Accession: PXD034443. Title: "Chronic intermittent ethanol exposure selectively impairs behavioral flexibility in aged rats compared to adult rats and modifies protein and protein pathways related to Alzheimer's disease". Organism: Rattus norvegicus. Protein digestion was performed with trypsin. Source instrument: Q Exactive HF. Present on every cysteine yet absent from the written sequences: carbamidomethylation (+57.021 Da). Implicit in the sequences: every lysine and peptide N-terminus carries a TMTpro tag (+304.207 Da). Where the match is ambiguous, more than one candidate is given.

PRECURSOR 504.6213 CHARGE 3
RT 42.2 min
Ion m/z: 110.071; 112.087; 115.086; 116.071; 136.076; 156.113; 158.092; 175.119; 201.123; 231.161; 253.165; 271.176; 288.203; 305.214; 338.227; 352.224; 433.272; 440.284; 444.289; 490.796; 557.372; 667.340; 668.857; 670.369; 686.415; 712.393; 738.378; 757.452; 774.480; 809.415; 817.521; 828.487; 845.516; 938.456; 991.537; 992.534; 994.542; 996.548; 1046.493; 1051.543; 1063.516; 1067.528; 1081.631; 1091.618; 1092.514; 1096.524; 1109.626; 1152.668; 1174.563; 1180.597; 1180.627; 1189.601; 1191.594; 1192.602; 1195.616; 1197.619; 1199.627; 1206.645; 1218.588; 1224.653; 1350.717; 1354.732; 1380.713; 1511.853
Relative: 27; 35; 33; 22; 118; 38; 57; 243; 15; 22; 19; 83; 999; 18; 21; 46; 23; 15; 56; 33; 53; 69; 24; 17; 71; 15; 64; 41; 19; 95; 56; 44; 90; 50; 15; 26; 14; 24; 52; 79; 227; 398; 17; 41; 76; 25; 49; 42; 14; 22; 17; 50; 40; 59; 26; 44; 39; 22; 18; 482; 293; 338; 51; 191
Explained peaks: {"y1+ +R": 175.119, "y2+ +L": 288.203, "y5+ +YTD": 667.340, "y6+ +A": 738.378, "y7+ +A": 809.415, "y8+ +E": 938.456, "y9+ +L": 1051.543, "b1++ +R": 231.161, "b3++ +LE": 352.224, "b4+ +A": 774.480, "b5+ +A": 845.516, "b7+ +YT": 1109.626, "b8+ +D": 1224.653, "y1-NH3+": 158.092, "y2-NH3+": 271.176, "b2-NH3+": 557.372, "b3-NH3+": 686.415, "b4-NH3+": 757.452, "b5-NH3+": 828.487, "b7-H2O+": 1091.618, "b8-H2O+": 1206.645, "a5+": 817.521, "a7+": 1081.631, "precursor+": 1511.853, "R-NH3 immonium": 112.087, "Y immonium": 136.076, "whole tag": 305.214}
Best match: RLEAAYTDLR (0.99)
Mods: only the fixed ones | Monoisotopic mass: 1510.8428 Da | Precursor mass error: -0.5 ppm | Matched intensity: 58% | Bond coverage: 8 of 9 | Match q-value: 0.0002 | Neutral mass: 1510.842 Da | Order not shown by the fragments: Y6-T7